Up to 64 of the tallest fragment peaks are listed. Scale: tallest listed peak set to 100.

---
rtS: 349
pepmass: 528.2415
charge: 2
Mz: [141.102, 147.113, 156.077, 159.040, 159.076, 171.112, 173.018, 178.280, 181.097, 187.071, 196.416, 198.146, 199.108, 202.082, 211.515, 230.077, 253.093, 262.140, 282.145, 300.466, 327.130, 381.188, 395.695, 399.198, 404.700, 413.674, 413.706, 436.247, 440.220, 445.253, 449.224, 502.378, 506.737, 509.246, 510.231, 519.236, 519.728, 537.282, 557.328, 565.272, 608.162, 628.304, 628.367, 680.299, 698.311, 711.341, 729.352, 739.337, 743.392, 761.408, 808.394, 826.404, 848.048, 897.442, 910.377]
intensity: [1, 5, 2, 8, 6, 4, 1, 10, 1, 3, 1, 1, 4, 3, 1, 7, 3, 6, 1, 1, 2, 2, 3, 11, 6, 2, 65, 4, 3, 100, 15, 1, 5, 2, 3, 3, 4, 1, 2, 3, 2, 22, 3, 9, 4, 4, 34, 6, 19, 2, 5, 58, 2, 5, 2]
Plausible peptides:
  (+43.01)-DAPTTQHDK, very likely
Modifications: carbamylation on the N-terminus
Chemical formula: C42H66N14O18
Precursor mass error: +0.5 ppm
Matched intensity: 61%
Bond coverage: 7 of 8
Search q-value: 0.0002
Precursor neutral mass: 1054.468 Da
Explained peaks:
mz,ion
147.113,y1
262.140,y2
399.198,y3
628.304,y5
729.352,y6
826.404,y7
413.706,y7++
897.442,y8
449.224,y8++
159.040,b1
230.077,b2
327.130,b3
381.188,y3-H2O
509.246,y4-H2O
510.231,y4-NH3
711.341,y6-H2O
808.394,y7-H2O
404.700,y7-H2O++
440.220,y8-H2O++
202.082,a2
519.236,parent-H2O++
519.728,parent-NH3++
171.112,int(PT-CO)
181.097,int(PT-H2O)
199.108,int(PT)
253.093,int(HD)
565.272,int(PTTQH)
680.299,int(PTTQHD)

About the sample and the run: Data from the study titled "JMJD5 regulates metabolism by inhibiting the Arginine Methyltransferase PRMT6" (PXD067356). Species in the dataset: Homo sapiens and Mus musculus. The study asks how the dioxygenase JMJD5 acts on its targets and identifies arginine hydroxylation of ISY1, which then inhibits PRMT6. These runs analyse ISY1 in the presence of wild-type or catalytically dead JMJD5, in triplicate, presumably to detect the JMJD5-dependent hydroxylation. Digestion was done with trypsin. Acquired on Orbitrap Fusion Lumos with HCD.